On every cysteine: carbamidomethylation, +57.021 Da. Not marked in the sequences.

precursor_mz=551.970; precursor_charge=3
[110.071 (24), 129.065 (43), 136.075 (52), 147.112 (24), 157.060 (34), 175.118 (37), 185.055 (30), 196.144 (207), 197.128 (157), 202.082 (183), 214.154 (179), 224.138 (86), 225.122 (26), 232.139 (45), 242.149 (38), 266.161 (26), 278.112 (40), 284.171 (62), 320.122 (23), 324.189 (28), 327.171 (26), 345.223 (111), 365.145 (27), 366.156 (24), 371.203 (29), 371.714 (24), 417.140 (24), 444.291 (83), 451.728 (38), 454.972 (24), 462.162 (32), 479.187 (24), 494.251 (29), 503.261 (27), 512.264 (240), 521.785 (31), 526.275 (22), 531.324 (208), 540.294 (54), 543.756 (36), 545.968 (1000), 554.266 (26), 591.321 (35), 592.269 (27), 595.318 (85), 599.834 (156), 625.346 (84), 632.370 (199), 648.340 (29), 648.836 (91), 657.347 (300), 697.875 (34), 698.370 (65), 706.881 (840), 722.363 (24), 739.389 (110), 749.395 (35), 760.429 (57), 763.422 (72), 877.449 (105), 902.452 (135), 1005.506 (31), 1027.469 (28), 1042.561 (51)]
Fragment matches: 175.12 y_1+ +R | 232.14 y_2+ +G | 345.22 y_3+ +I | 444.29 y_4+ +V | 531.32 y_5+ +S | 632.37 y_6+ +T | 760.43 y_7+ +Q | 1042.56 y_10+ +PGQ | 521.79 y_10++ | 599.83 y_11++ +R | 657.35 y_12++ +D | 706.88 y_13++ +V | 763.42 y_14++ +I | 242.15 b_2+ +QI | 371.71 y_7-H2O++ | 591.32 y_11-NH3++ | 648.34 y_12-H2O++ | 648.84 y_12-NH3++ | 697.88 y_13-H2O++ | 698.37 y_13-NH3++ | 224.14 b_2-H2O+ | 225.12 b_2-NH3+ | 324.19 b_3-NH3+ | 595.32 b_5-NH3+ | 749.40 b_7-NH3+ | 877.45 b_8-NH3+ | 1005.51 b_9-NH3+ | 503.26 b_9-NH3++ | 214.15 a_2+ | 545.97 precursor-H2O+++ | 371.20 internal-VDR
Sequence: QIVDRPGQQTSVIGR
Reliability: 0.99
Next best: none in contention
Modifications: none
Molecular formula: C69H120N24O23
Calculated mass: 1652.8958 Da
Bond coverage: 12 of 14
Source protein: Pescadillo homolog (PES1, O00541)
Residues: 376-390
Observed mass: 1652.888 Da
Stretches of unproven order: P6-Q8
Likely interfering peptide: SNYNLPMHK [z=2] - 147.11 y_1+ | 202.08 b_2+ | 284.17 y_2+ | 365.15 b_3+ | 479.19 b_4+ | 512.26 y_4+ | 592.27 b_5+ | 625.35 y_5+ | 739.39 y_6+ | 902.45 y_7+

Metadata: Material from Homo sapiens was analysed. Fragmentation mode: HCD.